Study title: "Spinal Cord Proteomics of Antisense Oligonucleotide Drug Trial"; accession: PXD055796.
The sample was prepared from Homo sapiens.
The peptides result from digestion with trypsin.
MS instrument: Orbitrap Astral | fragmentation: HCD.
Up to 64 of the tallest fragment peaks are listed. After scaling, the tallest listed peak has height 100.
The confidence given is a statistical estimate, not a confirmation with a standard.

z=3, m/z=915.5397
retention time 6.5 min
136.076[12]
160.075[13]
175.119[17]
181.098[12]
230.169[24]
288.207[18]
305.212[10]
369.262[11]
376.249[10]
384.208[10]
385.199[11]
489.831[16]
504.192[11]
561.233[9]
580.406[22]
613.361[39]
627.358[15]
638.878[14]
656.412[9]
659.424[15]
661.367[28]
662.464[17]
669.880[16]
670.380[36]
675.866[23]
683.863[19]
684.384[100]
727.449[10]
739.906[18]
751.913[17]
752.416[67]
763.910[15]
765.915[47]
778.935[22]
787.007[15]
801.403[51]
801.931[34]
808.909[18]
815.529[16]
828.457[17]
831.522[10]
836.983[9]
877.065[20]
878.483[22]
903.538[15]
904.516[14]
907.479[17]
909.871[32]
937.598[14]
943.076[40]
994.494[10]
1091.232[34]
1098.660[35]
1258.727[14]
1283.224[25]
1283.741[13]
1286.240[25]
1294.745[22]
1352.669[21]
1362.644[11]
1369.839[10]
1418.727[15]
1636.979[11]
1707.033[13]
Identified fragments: {"175.119": "y1+ +R", "288.207": "y2+ +L", "878.483": "y7+", "904.516": "y13++", "376.249": "b1+ +[TMTpro]-A", "937.598": "b3+ +K[TMTpro]E", "909.871": "prec-NH3+++", "136.076": "Y immonium"}
First choice: [TMTpro]-AK[TMTpro]EPTK[TMTpro]LADVYQAELR - good
Modified residues: a TMTpro tag on the N-terminus, a TMTpro tag on K2 and a TMTpro tag on K6
Molecular formula: C105[13C]21H209N25[15N]6O35
Calculated monoisotopic mass: 2743.6054 Da
Precursor error: -3.0 ppm
Intensity explained: 11%
Bonds covered: 5 of 15
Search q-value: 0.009
Organism: Homo sapiens